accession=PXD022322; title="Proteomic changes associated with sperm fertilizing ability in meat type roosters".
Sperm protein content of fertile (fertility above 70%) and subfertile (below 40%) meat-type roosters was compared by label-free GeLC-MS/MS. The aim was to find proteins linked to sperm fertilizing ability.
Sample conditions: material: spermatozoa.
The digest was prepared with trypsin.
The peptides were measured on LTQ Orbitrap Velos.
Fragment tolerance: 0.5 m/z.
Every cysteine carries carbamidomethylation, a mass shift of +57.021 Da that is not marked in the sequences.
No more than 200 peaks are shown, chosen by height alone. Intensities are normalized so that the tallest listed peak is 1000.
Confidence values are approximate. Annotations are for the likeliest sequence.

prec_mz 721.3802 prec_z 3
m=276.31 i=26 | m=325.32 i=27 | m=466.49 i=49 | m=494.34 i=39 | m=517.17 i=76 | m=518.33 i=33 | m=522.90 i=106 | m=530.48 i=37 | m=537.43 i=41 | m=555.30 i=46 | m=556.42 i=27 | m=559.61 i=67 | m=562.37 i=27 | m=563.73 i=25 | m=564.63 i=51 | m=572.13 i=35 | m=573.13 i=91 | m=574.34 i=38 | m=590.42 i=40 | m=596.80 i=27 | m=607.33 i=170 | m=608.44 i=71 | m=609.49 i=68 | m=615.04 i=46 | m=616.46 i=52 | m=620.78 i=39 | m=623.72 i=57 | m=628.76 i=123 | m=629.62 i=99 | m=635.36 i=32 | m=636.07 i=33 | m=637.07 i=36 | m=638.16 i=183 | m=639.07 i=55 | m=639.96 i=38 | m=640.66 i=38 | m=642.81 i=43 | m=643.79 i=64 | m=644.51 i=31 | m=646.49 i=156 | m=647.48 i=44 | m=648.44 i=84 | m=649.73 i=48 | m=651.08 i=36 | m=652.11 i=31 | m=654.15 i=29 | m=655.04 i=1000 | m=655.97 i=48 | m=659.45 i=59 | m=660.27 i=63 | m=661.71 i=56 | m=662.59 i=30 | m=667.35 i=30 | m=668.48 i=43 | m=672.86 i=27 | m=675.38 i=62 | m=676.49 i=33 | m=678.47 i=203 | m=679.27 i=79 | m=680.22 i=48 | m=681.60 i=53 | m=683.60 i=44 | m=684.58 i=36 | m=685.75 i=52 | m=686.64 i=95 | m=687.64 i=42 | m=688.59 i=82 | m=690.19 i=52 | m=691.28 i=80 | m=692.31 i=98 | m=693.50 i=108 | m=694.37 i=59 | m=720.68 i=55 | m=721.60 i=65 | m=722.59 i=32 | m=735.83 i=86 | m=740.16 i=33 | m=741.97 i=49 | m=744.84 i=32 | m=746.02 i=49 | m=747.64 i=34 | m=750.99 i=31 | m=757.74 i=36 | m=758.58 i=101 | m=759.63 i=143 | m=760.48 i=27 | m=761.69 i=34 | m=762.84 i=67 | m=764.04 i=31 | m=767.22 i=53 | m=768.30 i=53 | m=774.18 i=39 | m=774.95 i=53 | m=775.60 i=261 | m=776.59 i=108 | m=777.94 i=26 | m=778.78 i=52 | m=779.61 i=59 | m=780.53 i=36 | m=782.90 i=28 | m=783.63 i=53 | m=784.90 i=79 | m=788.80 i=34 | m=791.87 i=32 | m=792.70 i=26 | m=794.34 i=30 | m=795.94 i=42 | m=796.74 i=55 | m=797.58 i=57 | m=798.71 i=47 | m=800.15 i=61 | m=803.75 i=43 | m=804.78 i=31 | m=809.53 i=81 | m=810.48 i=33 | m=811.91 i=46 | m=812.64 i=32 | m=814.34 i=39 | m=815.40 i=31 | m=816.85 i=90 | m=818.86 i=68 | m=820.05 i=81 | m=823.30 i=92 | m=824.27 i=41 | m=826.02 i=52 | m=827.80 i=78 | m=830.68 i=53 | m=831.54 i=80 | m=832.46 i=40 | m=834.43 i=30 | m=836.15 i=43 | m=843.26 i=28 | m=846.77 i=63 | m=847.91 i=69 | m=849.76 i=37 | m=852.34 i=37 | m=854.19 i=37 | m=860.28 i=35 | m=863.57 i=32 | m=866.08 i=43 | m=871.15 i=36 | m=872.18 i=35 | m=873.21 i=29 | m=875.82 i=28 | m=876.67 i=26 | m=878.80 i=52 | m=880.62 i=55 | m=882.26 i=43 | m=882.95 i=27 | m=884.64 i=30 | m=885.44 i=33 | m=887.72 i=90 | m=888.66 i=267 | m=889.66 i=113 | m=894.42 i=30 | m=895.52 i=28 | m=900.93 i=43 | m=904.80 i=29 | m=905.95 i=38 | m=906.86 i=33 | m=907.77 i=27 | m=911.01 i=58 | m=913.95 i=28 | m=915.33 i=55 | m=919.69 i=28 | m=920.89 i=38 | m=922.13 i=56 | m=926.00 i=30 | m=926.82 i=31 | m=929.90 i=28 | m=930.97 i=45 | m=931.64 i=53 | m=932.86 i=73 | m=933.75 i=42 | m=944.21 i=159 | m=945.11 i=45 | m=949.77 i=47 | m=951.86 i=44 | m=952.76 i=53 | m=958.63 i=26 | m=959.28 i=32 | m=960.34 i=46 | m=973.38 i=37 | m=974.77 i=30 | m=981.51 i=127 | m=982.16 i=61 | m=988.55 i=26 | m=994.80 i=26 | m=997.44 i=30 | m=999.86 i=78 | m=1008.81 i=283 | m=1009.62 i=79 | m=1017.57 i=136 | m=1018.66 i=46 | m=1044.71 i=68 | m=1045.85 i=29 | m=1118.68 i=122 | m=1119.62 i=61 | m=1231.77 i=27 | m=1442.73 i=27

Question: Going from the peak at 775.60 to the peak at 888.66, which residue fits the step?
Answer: The gap comes to 113.06. The residue that fits is leucine or isoleucine (L/I), residue mass 113.08.

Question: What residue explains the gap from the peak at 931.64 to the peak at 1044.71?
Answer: For a gap of 113.07, the match is leucine or isoleucine (L/I), with residue mass 113.08.

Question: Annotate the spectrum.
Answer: y2 +EK (276.31); y5 +EQI (646.49); y6 +E (775.60); y7 +L (888.66); y8 +E (1017.57); y9 +T (1118.68); y10 +I (1231.77); b4 (494.34); b5 +L (607.33); b8 +IPN (931.64); b9 +I (1044.71); b9^2+ (522.90); b11^2+ +TE (638.16); b15^2+ (887.72); b16^2+ +I (944.21); b17^2+ +E (1008.81); b5 iso1 (608.44); y5 iso1 (647.48); y6 iso1 (776.59); y7 iso1 (889.66); y8 iso1 (1018.66); b9 iso1 (1045.85); y9 iso1 (1119.62)

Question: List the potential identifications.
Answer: IHDQLIPNITELEEQIEK
Assignment confidence: 99%